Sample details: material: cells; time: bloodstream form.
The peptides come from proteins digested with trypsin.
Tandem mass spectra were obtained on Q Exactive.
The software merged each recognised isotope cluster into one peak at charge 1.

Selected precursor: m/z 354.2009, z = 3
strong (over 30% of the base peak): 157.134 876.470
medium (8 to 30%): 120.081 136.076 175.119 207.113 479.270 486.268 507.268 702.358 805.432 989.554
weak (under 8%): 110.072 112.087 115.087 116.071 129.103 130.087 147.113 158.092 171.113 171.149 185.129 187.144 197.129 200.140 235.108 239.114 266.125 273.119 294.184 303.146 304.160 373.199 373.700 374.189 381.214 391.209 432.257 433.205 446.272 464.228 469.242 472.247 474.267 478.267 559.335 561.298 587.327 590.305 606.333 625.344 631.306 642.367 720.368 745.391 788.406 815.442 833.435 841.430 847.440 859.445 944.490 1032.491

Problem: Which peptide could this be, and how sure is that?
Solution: ALAYRPVDR
Estimated probability: 0.99
Alternatives: n/a

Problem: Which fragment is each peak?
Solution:
  175.119 y1
  486.268 y4
  642.367 y5
  805.432 y6
  876.470 y7
  989.554 y8
  185.129 b2
  158.092 y1-NH3
  273.119 y2-NH3
  469.242 y4-NH3
  625.344 y5-NH3
  788.406 y6-NH3
  859.445 y7-NH3
  157.134 a2
  197.129 int PV
  207.113 int AY-CO
  235.108 int AY
  391.209 int AYR
  112.087 immonium R-NH3
  136.076 immonium Y